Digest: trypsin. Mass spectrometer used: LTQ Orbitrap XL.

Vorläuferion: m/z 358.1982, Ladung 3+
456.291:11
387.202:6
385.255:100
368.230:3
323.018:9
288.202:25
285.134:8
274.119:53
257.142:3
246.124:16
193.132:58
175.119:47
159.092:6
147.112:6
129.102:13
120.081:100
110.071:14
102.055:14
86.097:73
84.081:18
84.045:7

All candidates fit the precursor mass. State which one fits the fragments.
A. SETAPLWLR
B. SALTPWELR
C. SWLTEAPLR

C. Matching the b and y ions to the spectrum gives 2 for A, 2 for B and 7 for C.

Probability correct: 99%
Fragment matches: imm(E-18) (84.045); imm(L/I) (86.097); imm(E) (102.055); imm(W) (159.092); y(1) (175.119); y(3)^2 (193.132); a(2) (246.124); b(2) (274.119); y(2) (288.202); y(3)-17 (368.230); y(3) (385.255); b(3) (387.202); y(4) (456.291)